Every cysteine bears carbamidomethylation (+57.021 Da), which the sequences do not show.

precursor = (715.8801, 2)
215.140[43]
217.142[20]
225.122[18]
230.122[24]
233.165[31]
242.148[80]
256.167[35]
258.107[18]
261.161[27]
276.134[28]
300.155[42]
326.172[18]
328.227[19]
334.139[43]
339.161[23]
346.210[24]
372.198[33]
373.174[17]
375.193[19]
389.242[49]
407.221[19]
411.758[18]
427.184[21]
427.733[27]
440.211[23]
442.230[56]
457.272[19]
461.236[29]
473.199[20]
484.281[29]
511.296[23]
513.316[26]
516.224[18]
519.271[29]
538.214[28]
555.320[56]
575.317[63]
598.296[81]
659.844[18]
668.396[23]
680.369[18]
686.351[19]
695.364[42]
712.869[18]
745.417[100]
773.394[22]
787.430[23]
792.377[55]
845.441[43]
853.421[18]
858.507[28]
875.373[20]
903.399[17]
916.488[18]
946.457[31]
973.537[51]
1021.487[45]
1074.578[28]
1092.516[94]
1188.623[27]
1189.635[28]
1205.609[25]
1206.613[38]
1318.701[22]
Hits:
1. EINTDLGLWLEK | 99%
PTMs: none; Chemical formula: C65H103N15O21; Error: +0.2 ppm; Intensity explained: 23%; Cleavages seen: 7 of 11; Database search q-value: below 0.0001; Observed mass: 1429.746 Da; Residues the ladder does not order: E1-I2, G7-L8, L10-K12
Ions assigned:
215.140: a2
225.122: b2-H2O
339.161: b3-H2O
389.242: y3
440.211: b4-H2O
575.317: y4
745.417: y6
858.507: y7
973.537: y8
1074.578: y9
1188.623: y10
1189.635: y10 M+1
Probable second peptide in the scan: GALFADLAALLATQGHHDQAK (3+, m/z 716.71): b3 242.148, y3 346.210, y4 461.236, y5 598.296, y7 792.377, y10 1092.516

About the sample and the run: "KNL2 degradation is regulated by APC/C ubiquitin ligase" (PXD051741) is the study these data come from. Species of origin: Arabidopsis thaliana. Recorded for this sample: extract: IgG bead affinity purification, in-gel tryptic digest. The protein sample was treated with trypsin for digestion. MS instrument: maXis.